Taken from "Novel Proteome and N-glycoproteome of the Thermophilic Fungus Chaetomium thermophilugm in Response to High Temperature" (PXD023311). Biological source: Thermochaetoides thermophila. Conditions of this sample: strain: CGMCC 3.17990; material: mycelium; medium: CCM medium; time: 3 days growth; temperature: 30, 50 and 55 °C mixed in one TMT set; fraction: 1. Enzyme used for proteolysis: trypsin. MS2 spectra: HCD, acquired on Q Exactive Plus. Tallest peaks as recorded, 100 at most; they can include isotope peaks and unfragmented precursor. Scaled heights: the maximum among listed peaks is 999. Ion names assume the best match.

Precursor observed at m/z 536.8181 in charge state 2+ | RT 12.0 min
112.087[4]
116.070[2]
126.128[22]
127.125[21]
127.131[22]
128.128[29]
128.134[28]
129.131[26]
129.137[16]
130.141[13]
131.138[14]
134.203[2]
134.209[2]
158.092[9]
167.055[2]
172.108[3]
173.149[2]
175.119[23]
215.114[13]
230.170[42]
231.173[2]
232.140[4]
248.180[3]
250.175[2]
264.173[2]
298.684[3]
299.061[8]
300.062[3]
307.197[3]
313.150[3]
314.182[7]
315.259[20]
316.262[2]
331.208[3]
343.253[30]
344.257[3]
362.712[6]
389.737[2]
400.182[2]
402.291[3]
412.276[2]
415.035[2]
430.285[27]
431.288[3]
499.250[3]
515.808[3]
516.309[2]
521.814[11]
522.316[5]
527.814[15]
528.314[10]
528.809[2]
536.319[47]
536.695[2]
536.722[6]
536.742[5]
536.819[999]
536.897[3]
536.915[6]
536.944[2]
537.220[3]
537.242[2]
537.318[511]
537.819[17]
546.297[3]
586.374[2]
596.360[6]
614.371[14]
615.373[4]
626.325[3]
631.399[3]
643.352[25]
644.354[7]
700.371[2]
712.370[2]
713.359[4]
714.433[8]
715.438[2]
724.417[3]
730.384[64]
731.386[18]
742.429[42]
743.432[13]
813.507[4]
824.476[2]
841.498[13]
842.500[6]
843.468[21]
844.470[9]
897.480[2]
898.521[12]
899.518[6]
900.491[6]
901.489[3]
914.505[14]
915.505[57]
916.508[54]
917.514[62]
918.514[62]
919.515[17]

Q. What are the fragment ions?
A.
y1+ +R 175.119
y2+ +G 232.140
y3+ +V 331.208
y5+ +SQ 546.297
y6+ +P 643.352
y7+ +S 730.384
b1+ +(+229.16)-I 343.253
b2+ +S 430.285
b4+ +PS 614.371
b5+ +Q 742.429
b6+ +V 841.498
b7+ +G 898.521
y1-NH3+ 158.092
y2-NH3+ 215.114
y3-NH3+ 314.182
y6-NH3+ 626.325
y7-H2O+ 712.370
y7-NH3+ 713.359
b2-H2O+ 412.276
b4-H2O+ 596.360
b5-H2O+ 724.417
b6-NH3+ 824.476
a1+ 315.259
a2+ 402.291
a4+ 586.374
a5+ 714.433
a6+ 813.507
precursor-H2O++ 527.814
precursor++ 536.819
int(PSQ) 313.150
int(SPSQ) 400.182
R-NH3 immonium 112.087
tag ion 230.170
reporter 126.128
reporter 127.125
reporter 127.131
reporter 128.128
reporter 128.134
reporter 129.131
reporter 129.137
reporter 130.141
reporter 131.138
tag ion isotope 231.173
a1+ isotope 316.262
b1+ isotope 344.257
b2+ isotope 431.288
precursor-H2O++ isotope 528.314
b4+ isotope 615.373
y6+ isotope 644.354
a5+ isotope 715.438
y7+ isotope 731.386
b5+ isotope 743.432
b6+ isotope 842.500
b7+ isotope 899.518

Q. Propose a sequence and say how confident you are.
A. (+229.16)-ISPSQVGR - 0.99